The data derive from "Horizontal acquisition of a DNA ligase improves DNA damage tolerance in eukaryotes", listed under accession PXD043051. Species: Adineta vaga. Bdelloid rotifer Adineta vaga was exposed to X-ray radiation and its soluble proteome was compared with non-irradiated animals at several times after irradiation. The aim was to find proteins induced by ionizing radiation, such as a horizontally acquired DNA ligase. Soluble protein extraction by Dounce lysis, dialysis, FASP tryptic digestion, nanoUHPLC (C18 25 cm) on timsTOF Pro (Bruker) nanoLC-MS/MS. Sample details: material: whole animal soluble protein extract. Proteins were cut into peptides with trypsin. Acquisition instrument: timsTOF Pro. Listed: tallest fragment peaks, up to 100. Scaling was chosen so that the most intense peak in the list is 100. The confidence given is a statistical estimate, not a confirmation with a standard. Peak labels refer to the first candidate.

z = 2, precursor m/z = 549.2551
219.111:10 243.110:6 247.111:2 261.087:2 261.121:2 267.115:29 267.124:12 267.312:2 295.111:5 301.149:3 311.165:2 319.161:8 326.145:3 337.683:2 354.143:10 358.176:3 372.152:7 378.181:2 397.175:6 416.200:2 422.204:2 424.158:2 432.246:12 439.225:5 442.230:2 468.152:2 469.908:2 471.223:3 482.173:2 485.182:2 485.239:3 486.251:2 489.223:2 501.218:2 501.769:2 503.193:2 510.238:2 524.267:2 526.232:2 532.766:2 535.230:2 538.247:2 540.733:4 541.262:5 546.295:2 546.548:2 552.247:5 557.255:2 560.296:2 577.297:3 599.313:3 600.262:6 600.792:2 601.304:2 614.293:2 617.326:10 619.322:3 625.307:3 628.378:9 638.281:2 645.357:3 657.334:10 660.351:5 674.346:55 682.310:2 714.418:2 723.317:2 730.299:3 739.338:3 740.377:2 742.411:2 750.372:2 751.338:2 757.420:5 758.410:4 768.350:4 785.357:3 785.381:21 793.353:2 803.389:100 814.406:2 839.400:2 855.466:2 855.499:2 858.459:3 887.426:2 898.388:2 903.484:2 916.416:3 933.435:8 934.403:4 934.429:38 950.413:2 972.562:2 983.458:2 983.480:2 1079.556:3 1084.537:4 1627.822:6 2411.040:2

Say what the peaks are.
y3	319.161
y4	432.246
y6	617.326
y7	674.346
y8	803.389
y9	934.429
b2	295.111
b3	424.158
y3-H2O	301.149
y6-H2O	599.313
y8-H2O	785.381
y9-H2O	916.416
a2	267.115
p-NH3(2+)	540.733
int GGQ	243.110
int EGGQ	372.152

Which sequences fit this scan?
- YMEGGQIDGK (very strong, 99%)

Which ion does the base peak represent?
The signal at m/z 803.389 is annotated y8: the last 8 residues (EGGQIDGK), charge 1+.

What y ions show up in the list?
y3, y4, y6, y7, y8 and y9.

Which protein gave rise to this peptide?
RRM domain-containing protein (EDS130_LOCUS7554, A0A813WV27, Adineta ricciae), residues 211 to 220 (shared; other genes: 1).